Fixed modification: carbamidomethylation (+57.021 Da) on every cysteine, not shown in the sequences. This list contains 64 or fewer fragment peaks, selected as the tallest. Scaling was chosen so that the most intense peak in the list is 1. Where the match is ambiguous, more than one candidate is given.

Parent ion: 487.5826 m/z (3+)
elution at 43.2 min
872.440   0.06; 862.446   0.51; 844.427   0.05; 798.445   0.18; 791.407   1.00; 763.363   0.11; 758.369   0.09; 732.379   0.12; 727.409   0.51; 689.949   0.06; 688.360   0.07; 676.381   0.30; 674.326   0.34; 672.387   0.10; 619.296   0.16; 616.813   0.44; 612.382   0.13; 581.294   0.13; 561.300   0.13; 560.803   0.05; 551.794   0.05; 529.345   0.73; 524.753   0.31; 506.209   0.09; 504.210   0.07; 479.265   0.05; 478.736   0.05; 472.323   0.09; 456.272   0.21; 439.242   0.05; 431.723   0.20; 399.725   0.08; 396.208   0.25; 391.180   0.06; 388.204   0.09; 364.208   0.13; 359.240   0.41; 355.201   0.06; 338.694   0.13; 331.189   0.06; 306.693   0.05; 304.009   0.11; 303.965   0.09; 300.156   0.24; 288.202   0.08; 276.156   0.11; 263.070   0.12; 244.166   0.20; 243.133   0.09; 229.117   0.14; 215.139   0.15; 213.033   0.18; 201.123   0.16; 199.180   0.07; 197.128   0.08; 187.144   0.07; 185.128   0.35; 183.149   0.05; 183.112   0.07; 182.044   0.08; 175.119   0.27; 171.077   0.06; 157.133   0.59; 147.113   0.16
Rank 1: LDALSADRDELSR, 0.99
Molecular formula: C59H101N19O24
Monoisotopic mass: 1459.7267 Da
Precursor mass error: -0.5 ppm
Explained intensity: 21%
Protein match: Huntingtin-interacting protein 1-related protein (HIP1R, A0AAA9TRR7)
Precursor neutral mass: 1459.726 Da
Residues the ladder does not order: S5-D7, D9-S12
Peak annotations:
y1	175.12
y5	619.30
y6²⁺	388.20
y9²⁺	524.75
y10²⁺	581.29
y11²⁺	616.81
y12²⁺	674.33
b2	229.12
b3	300.16
y6-NH3	758.37
a2	201.12
Probable co-eluting peptide: LADM(+15.99)GIAIR, 2+, precursor 488.27. Ions: b2 185.13, y2 288.20, y3 359.24, y4 472.32, b5 504.21, y5 529.35, y6 676.38, y7 791.41, y8 862.45

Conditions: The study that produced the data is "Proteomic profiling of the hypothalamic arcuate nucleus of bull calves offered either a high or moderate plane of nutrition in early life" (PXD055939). Taxonomy: Bos taurus. The peptides result from digestion with trypsin. For these measurements the instrument was Q Exactive HF and fragmentation was done by HCD.